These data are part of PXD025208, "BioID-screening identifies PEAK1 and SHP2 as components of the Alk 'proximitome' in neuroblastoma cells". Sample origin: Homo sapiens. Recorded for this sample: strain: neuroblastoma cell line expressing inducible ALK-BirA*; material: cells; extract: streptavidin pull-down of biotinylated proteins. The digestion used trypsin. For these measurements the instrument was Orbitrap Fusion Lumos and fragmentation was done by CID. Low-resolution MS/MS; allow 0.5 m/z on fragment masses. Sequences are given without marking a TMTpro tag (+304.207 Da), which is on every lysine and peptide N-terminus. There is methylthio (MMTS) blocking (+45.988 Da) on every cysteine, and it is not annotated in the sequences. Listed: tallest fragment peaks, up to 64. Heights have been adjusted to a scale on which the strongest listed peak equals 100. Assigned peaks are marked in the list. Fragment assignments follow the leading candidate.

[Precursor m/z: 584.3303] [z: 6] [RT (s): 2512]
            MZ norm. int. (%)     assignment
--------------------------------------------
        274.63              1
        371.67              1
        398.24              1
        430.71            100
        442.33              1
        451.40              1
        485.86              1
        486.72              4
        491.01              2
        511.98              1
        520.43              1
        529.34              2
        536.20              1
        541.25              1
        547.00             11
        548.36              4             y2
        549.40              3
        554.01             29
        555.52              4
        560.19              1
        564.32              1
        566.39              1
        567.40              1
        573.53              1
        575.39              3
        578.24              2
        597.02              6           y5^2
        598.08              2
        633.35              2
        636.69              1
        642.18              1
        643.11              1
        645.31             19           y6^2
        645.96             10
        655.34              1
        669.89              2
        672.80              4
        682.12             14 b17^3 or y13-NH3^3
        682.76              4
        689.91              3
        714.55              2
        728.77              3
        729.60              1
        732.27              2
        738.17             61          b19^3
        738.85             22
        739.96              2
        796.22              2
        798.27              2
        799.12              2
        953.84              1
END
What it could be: {"SGAILHSSPESASHQLHPAPPDKPK": "very high, 99%"}
PTMs: only the fixed ones | Chemical formula: C137[13C]21H253N37[15N]6O45 | Monoisotopic mass: 3499.9357 Da | Precursor error: +0.7 ppm | Share of listed intensity explained: 30% | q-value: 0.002 | Organism: Homo sapiens | Observed mass: 3499.938 Da | Order not shown by the fragments: S1-A19, P21-K23, P24-K25